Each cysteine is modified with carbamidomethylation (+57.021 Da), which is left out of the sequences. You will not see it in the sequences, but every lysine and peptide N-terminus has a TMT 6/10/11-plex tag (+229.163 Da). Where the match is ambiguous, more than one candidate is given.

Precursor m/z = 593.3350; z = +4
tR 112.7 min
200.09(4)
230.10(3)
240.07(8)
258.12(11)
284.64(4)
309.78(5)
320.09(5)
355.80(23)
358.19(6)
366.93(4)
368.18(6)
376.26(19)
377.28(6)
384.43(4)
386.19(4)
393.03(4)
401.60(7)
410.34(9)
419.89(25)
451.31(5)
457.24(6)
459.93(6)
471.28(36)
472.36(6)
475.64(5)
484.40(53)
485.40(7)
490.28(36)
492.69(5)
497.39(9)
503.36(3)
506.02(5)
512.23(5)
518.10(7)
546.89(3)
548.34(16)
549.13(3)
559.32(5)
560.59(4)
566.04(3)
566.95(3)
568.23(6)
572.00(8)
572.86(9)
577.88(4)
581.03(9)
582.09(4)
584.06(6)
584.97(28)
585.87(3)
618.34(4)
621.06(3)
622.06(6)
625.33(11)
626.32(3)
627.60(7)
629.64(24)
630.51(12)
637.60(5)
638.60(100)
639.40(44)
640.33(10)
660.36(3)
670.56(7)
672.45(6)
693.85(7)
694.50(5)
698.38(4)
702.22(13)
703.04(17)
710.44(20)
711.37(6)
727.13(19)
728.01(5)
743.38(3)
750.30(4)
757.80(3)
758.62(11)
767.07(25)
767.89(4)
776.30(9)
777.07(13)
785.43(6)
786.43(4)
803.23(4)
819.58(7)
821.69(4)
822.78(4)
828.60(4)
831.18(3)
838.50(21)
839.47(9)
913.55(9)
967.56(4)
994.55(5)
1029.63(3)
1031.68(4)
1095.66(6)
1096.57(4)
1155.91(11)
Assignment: QIPAAQEQPFIVSNQNK - high, 99%
PTMs: only the fixed ones
Theoretical neutral mass: 2369.3109 Da
Bonds covered: 12 of 16
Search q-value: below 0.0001
Organism: Homo sapiens
Neutral mass: 2369.311 Da
Peaks accounted for: 355.80 = b(5)++, 358.19 = b(1), 376.26 = y(1), 377.28 = y(1) M+1, 410.34 = y(5)++, 419.89 = b(6)++, 471.28 = b(2), 484.40 = b(7)++, 490.28 = y(2), 548.34 = b(8)++, 581.03 = y(8)-H2O++, 618.34 = y(3), 638.60 = y(9)++, 702.22 = y(10)++, 710.44 = b(5), 711.37 = b(5) M+1, 727.13 = b(11)++, 767.07 = y(11)++, 776.30 = b(12)++, 838.50 = b(6), 839.47 = b(6) M+1, 967.56 = b(7), 1031.68 = y(7), 1095.66 = b(8), 1096.57 = b(8) M+1

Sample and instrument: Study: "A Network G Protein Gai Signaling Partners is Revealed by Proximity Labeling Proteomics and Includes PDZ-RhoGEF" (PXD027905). The origin of the sample is Homo sapiens. Digestion was done with trypsin. Setup: Orbitrap Fusion, CID. MS2 resolution: low (0.5 m/z tolerance).